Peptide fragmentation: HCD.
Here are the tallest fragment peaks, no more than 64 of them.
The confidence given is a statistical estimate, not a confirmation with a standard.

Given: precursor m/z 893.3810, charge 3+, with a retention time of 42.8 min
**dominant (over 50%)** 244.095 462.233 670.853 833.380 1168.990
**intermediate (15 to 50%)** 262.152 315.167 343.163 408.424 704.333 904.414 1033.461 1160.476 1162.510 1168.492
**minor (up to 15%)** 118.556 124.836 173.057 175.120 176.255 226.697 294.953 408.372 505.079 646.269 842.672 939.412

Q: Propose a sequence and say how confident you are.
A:
1. GDAVPSGNEVSENMEEEAENQAESR	0.99

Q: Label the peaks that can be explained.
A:
244.095,b(3)
462.233,y(4)
833.380,y(7)
904.414,y(8)
343.163,b(4)
262.152,y(2)
704.333,y(6)
1168.492,y(21)++
315.167,a(4)
1033.461,y(9)
1162.510,y(10)
175.120,y(1)
173.057,b(2)

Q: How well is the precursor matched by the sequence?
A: The calculated m/z equals 893.3755; accordingly, the error equals +6.2 ppm.

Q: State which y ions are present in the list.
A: y1, y2, y4, y6, y7, y8, y9, y10 and y21.

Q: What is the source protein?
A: Nuclear autoantigenic sperm protein (NASP, P49321), residues 746 to 770.

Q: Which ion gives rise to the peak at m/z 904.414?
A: The peak at m/z 904.414 is y(8): the last 8 residues (AENQAESR), charge 1+.